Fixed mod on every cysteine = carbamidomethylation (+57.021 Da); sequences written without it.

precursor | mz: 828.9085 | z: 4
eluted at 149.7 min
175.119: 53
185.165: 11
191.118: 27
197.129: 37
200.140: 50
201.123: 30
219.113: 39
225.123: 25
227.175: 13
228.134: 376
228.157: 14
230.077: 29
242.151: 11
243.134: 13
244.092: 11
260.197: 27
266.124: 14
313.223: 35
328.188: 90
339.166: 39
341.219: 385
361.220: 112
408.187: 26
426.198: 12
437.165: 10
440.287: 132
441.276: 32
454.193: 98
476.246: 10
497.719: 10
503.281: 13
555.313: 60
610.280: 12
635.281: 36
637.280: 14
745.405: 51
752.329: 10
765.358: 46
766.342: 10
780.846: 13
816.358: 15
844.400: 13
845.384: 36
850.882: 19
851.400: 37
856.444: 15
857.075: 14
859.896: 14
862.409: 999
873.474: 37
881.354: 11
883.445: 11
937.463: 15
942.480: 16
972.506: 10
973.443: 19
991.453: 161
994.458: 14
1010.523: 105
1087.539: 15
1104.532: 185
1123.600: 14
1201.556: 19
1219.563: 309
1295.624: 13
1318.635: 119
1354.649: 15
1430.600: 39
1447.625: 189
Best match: (pyro)-QLNDIEDRHNNDLASLQETIHQLENELK - strong, 90%
Mods: cyclisation to pyroglutamate on the N-terminus
Monoisotopic mass: 3311.6018 Da
Precursor mass error: +0.9 ppm
Share of listed intensity explained: 17%
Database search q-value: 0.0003
Stretches of unproven order: Q1-L2, I5-D12, L16-T19, L23-E24, N25-E26, L27-K28
Peak assignments: 197.129: a2 | 225.123: b2 | 260.197: y2 | 339.166: b3 | 426.198: a4 | 437.165: b4-NH3 | 454.193: b4 | 503.281: y4 | 745.405: y6 | 780.846: b13++ | 816.358: b14++ | 850.882: b15-H2O++ | 856.444: y7-NH3 | 859.896: b15++ | 873.474: y7 | 937.463: b24+++ | 1010.523: y8 | 1123.600: y9 | 1430.600: b12-NH3 | 1447.625: b12

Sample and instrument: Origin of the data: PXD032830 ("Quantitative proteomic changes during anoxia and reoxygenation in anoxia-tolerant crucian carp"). Sample conditions: organism: Carassius carassius. Protein digestion was performed with trypsin. The spectra were recorded on Q Exactive.